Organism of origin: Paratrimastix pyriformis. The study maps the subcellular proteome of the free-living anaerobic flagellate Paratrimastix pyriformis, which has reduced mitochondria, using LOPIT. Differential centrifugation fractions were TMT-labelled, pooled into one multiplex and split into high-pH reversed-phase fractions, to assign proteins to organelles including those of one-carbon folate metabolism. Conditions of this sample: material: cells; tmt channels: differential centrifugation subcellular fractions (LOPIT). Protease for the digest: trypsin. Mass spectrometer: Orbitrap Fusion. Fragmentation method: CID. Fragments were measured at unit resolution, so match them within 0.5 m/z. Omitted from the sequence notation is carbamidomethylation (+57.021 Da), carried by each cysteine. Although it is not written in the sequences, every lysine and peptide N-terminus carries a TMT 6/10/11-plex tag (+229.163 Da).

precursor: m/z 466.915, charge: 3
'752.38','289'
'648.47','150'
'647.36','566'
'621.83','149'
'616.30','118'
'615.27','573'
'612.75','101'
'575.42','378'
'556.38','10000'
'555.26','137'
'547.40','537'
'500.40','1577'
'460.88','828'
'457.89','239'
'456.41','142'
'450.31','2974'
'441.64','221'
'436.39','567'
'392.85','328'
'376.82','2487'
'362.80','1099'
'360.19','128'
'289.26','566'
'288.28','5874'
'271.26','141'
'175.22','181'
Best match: AAQDHFPDLR, 99%
Calculated mass: 1397.7255 Da | Intensity explained: 87% | Species: Paratrimastix pyriformis | Residues whose order the peaks leave open: A1-D4, F6-D8, L9-R10
Marked peaks: 556.38 b8++; 288.28 y2; 450.31 y7++ or b6++; 376.82 b5++; 500.40 y4 or b3; 460.88 precursor-H2O+++; 615.27 b4; 647.36 y5; 547.40 b8-H2O++; 392.85 y6++; 752.38 b5; 648.47 y5 isotope; 616.30 b4 isotope